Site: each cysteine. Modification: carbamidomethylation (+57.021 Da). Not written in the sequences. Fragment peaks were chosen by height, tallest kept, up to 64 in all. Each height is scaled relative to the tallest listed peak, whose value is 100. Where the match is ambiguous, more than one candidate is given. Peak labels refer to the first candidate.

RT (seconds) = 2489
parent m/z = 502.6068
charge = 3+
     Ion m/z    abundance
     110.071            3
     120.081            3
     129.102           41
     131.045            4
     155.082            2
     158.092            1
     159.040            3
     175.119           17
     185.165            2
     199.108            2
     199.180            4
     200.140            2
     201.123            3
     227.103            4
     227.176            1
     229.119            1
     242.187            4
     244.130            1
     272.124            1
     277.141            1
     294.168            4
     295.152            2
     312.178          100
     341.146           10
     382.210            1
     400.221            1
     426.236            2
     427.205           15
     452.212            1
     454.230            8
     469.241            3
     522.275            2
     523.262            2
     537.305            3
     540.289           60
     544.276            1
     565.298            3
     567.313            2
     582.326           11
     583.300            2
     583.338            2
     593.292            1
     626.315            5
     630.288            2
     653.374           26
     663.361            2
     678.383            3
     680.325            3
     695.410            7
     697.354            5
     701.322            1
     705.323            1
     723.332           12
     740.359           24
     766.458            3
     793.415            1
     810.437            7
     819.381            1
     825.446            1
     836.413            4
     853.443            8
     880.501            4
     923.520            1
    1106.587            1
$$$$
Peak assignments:
- 175.119: y(1) +R
- 312.178: y(2) +H
- 427.205: y(3) +D
- 540.289: y(4) +L
- 653.374: y(5) +I
- 766.458: y(6) +L
- 880.501: y(7) +N
- 1106.587: y(9) +PE
- 159.040: b(1) +(carb)-D
- 272.124: b(2) +L
- 400.221: b(3) +K
- 626.315: b(5) +PE
- 740.359: b(6) +N
- 853.443: b(7) +L
- 158.092: y(1)-NH3
- 294.168: y(2)-H2O
- 295.152: y(2)-NH3
- 522.275: y(4)-H2O
- 523.262: y(4)-NH3
- 382.210: b(3)-H2O
- 723.332: b(6)-NH3
- 836.413: b(7)-NH3
- 131.045: a(1)
- 244.130: a(2)
- 825.446: a(7)
- 199.108: internal-PE-CO
- 199.180: internal-LI-CO
- 201.123: internal-LD-CO
- 227.103: internal-PE
- 227.176: internal-LI
- 229.119: internal-LD
- 242.187: internal-LK
- 341.146: internal-PEN
- 454.230: internal-PENL
- 469.241: internal-KPEN
- 567.313: internal-PENLI
- 110.071: Imm-H
Peptide: (carb)-DLKPENLILDHR
Probability: 99%
Chemical formula: C65H108N20O21 | Calculated monoisotopic mass: 1504.7998 Da | Error: -0.8 ppm | Bonds covered: 10 of 11 | Observed mass: 1504.799 Da | Stretches of unproven order: P4-E5

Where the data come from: Source species: Homo sapiens. The digest was prepared with trypsin. Which fragmentation method? HCD.